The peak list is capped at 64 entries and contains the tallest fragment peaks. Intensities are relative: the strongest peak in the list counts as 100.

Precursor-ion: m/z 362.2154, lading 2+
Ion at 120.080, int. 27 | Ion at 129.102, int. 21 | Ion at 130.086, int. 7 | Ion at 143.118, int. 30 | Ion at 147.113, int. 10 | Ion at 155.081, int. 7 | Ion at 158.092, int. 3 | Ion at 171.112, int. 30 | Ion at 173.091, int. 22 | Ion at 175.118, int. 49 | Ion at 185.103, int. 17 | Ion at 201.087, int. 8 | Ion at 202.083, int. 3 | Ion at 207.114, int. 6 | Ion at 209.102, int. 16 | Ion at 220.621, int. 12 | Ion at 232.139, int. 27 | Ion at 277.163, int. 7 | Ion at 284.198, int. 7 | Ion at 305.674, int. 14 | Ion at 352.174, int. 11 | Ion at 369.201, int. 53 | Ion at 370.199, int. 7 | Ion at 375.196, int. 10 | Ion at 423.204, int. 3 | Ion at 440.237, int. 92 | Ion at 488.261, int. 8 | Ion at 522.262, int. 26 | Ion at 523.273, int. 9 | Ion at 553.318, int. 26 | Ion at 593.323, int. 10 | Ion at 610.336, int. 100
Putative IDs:
#1 LGLAHGR (0.99)
Theoretical neutral mass: 722.4188 Da
Mass error: -3.5 ppm
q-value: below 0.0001
Protein: Laminin subunit alpha-5 (Lama5, F1MAN8)
Residues: 2581-2587
Taxon: Rattus norvegicus
Neutral mass: 722.416 Da
Order not shown by the fragments: none
What each peak is: {"y6": 610.336, "y4": 440.237, "y3": 369.201, "y1": 175.118, "a2": 143.118, "b2": 171.112, "y2": 232.139, "y5": 553.318, "internal-AH": 209.102, "y6²⁺": 305.674, "y4²⁺": 220.621, "y3-NH3": 352.174, "b3": 284.198, "y5²⁺": 277.163, "y4-NH3": 423.204, "y1-NH3": 158.092}

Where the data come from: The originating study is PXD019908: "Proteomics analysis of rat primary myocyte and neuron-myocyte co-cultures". Derived from Rattus norvegicus. Proteins were cut into peptides with trypsin. Tandem mass spectra were obtained on Q Exactive.